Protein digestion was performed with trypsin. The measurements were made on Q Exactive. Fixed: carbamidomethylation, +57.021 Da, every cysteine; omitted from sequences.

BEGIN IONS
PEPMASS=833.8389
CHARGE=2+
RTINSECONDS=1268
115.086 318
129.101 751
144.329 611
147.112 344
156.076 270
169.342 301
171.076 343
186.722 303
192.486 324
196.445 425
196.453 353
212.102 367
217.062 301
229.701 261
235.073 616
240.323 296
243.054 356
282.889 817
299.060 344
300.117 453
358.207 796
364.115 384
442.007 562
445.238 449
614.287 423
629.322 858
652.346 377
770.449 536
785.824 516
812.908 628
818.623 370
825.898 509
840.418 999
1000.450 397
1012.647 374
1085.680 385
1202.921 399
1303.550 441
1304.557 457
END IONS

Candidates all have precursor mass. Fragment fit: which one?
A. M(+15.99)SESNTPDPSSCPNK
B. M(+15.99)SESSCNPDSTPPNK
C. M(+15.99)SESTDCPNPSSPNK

C fits best.

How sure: high, 99%
Labelled peaks: y1-H2O (129.10) | y1 (147.11) | b2-CH4SO (171.08) | b2-H2O (217.06) | b2 (235.07) | b3-CH4SO (300.12) | y3 (358.21) | b3 (364.12) | y4 (445.24) | y6 (629.32) | y8 (840.42) | y9 (1000.45) | y12 (1303.55) | y12 M+1 (1304.56)